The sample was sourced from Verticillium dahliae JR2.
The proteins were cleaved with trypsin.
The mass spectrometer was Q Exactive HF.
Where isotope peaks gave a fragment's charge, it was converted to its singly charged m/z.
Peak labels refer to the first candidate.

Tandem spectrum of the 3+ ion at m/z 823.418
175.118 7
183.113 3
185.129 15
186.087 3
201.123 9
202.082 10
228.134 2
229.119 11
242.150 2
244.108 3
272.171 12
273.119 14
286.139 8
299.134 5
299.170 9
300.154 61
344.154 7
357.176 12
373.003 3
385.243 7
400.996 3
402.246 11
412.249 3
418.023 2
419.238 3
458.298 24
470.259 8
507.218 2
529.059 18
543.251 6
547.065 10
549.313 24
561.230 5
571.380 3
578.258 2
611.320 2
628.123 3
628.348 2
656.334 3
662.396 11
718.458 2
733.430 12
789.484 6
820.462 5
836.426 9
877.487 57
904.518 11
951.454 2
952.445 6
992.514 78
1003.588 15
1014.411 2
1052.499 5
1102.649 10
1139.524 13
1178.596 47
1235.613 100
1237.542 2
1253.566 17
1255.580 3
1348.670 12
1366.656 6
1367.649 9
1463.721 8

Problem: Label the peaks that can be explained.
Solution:
y1	175.118
y2	272.171
y3	419.238
y7	836.426
y8	951.454
y9	1052.499
y10	1139.524
y11	1253.566
y12	1366.656
b2	202.082
b3	273.119
b4	344.154
b5	507.218
b6	578.258
b6-NH3	561.230
y12 13C	1367.649

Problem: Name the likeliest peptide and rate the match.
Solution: {"SNAAYAIGQLILNSTDTNTTFPR": 0.99}

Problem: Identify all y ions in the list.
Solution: y1, y2, y3, y7, y8, y9, y10, y11 and y12.

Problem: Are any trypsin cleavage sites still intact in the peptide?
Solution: No missed sites.

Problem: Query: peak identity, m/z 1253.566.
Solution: At m/z 1253.566 the ion is y11, which denotes the last 11 residues (NSTDTNTTFPR), charge 1+.